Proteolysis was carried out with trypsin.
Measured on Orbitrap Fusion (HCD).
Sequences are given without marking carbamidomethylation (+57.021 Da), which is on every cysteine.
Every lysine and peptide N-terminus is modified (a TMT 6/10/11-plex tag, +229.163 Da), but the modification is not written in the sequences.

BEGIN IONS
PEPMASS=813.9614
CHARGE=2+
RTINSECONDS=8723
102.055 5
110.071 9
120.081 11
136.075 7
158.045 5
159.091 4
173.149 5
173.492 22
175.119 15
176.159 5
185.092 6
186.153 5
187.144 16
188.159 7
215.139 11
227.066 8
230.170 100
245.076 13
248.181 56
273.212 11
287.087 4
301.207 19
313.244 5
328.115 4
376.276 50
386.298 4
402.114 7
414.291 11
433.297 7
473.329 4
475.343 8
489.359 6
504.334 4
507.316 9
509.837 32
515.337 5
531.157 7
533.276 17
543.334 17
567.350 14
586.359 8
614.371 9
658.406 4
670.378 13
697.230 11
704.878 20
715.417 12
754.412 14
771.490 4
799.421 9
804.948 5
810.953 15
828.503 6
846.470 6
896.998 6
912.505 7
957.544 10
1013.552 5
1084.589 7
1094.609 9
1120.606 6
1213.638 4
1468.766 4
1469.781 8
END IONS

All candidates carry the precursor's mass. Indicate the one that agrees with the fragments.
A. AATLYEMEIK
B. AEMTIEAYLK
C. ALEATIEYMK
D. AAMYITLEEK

Answer: C
Matched b and y ions: 3 for A, 3 for B, 16 for C and 2 for D.

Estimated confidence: 0.99
Identified fragments: [(376.276, "y1"), (507.316, "y2"), (670.378, "y3"), (799.421, "y4"), (912.505, "y5"), (1013.552, "y6"), (1084.589, "y7"), (1213.638, "y8"), (301.207, "b1"), (414.291, "b2"), (543.334, "b3"), (614.371, "b4"), (715.417, "b5"), (828.503, "b6"), (957.544, "b7"), (1120.606, "b8"), (273.212, "a1"), (386.298, "a2"), (515.337, "a3"), (102.055, "imm(E)"), (136.075, "imm(Y)"), (230.170, "intact tag")]